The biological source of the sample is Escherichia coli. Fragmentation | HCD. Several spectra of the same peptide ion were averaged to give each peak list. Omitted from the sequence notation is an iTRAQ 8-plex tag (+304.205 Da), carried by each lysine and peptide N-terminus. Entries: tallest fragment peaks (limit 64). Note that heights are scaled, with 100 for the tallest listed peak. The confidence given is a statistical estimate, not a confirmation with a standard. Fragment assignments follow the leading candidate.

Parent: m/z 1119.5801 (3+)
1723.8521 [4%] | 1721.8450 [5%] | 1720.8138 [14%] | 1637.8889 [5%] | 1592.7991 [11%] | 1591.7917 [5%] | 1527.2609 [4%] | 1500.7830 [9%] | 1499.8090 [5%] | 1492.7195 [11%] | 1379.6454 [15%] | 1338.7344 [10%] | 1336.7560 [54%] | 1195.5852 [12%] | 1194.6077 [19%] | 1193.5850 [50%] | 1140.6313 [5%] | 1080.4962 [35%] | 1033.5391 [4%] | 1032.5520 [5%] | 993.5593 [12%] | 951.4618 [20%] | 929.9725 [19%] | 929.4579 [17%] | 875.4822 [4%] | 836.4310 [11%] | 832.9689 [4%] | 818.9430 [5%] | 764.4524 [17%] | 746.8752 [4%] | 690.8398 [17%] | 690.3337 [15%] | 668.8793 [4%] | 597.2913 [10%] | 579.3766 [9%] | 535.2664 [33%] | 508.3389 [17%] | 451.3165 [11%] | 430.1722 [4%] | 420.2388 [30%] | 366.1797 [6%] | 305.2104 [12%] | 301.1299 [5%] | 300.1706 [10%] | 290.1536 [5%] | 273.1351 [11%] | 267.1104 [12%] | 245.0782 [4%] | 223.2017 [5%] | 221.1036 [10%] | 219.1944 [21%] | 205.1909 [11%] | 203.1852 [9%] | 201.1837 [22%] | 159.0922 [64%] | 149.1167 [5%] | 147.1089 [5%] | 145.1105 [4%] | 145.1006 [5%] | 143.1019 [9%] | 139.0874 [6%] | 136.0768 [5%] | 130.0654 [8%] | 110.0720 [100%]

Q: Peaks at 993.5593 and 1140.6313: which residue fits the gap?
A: Observed difference: 147.0720. Matching residue: phenylalanine (F). Residue mass: 147.0684.

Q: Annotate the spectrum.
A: [(451.3165, "y1"), (508.3389, "y2"), (579.3766, "y3"), (764.4524, "y5"), (993.5593, "y7"), (1140.6313, "y8"), (1336.7560, "y10"), (668.8793, "y10(2+)"), (1499.8090, "y11"), (818.9430, "y12(2+)"), (420.2388, "b1"), (535.2664, "b2"), (836.4310, "b5"), (951.4618, "b6"), (1080.4962, "b7"), (1193.5850, "b8"), (1379.6454, "b9"), (1492.7195, "b10"), (1591.7917, "b11"), (929.4579, "b13(2+)"), (875.4822, "y6-NH3"), (245.0782, "int(DE)"), (267.1104, "int(EH)"), (273.1351, "int(HY-CO)"), (300.1706, "int(IW)"), (301.1299, "int(HY)"), (366.1797, "int(VEH)"), (430.1722, "int(EHY)"), (110.0720, "H immonium"), (136.0768, "Y immonium"), (159.0922, "W immonium"), (305.2104, "cleaved tag"), (929.9725, "b13(2+)+i"), (1194.6077, "b8+i")]

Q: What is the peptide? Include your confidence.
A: DDSTLDEIWLVEHYPVFTQGQAGK - 99%

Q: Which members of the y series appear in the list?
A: y1, y2, y3, y5, y7, y8, y10, y11 and y12.